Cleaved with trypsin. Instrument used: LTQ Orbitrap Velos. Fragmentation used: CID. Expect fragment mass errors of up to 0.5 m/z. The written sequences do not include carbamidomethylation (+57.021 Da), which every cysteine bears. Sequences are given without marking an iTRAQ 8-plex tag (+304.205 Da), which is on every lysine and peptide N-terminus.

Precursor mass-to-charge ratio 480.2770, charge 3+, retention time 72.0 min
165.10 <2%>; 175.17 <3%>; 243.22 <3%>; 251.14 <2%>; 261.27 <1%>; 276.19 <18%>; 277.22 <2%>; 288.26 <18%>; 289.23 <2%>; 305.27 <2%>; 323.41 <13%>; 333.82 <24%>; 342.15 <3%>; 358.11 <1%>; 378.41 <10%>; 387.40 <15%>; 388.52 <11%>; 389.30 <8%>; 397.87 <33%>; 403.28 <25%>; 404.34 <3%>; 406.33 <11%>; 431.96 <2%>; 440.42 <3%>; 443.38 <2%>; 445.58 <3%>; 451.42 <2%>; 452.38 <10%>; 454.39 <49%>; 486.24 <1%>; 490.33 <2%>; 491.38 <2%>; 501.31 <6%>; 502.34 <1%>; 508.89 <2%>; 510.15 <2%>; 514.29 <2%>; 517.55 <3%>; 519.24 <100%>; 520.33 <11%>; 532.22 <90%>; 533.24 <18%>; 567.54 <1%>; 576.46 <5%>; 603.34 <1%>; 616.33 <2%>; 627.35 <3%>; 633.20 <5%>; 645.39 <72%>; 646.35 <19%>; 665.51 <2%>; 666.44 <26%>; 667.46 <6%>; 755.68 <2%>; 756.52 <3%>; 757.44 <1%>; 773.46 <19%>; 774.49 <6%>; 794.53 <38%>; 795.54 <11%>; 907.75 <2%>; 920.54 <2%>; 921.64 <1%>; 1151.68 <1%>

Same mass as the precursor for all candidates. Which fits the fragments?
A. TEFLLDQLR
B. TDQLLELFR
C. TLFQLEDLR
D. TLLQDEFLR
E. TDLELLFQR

Chosen: C (TLFQLEDLR).

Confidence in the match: confident
Fragment matches: y(1) at 175.17, y(2) at 288.26, y(5)++ at 323.41, b(3)++ at 333.82, y(6)-H2O++ or a(1) at 378.41, y(6)++ at 387.40, b(4)++ at 397.87, y(3) at 403.28, y(3) 13C at 404.34, b(1) at 406.33, b(5)++ at 454.39, b(2)-H2O at 501.31, b(2)-H2O 13C at 502.34, y(4)-H2O at 514.29, y(8)++ at 517.55, b(6)++ or b(2) at 519.24, y(4) at 532.22, y(4) 13C at 533.24, b(7)++ at 576.46, y(5)-H2O at 627.35, b(8)++ at 633.20, y(5) at 645.39, y(5) 13C at 646.35, b(3) at 666.44, b(3) 13C at 667.46, y(6)-NH3 at 756.52, y(6)-NH3 13C at 757.44, y(6) at 773.46, y(6) 13C at 774.49, b(4) at 794.53, b(4) 13C at 795.54, b(5) at 907.75, y(7) at 920.54, y(7) 13C at 921.64, b(7) at 1151.68